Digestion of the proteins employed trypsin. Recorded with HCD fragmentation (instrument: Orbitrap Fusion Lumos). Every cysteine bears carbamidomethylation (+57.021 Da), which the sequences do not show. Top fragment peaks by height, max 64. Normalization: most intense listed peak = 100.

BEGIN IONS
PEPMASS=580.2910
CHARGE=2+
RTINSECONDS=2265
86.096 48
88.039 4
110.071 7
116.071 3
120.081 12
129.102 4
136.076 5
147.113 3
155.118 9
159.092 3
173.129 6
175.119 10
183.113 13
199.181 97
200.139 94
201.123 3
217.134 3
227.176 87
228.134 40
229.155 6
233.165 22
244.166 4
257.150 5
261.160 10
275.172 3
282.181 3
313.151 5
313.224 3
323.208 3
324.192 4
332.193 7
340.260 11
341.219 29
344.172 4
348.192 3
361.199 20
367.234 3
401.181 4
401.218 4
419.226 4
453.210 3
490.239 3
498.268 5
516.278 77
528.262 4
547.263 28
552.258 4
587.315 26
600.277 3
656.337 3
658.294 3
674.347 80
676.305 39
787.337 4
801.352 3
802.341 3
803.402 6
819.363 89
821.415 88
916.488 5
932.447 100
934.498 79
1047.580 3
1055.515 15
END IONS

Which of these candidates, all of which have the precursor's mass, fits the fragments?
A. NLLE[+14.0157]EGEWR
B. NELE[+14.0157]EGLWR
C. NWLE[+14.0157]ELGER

Answer: A
The number of matched b and y ions is 9 for A, 4 for B and 1 for C.

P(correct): 0.90
Labelled peaks: y1 = 175.119 | y2 = 361.199 | y3 = 490.239 | y4 = 547.263 | y5 = 676.305 | y6 = 819.363 | y7 = 932.447 | b2 = 228.134 | b3 = 341.219 | y2-NH3 = 344.172 | y5-H2O = 658.294 | y6-H2O = 801.352 | y6-NH3 = 802.341 | y6-H2O 2+ = 401.181 | b3-H2O = 323.208 | b3-NH3 = 324.192 | a2 = 200.139 | a3 = 313.224 | internal LL-CO = 199.181 | internal LL = 227.176 | internal LE[+14.0157]-CO = 229.155 | internal LE[+14.0157] = 257.150 | immonium L/I = 86.096 | immonium W = 159.092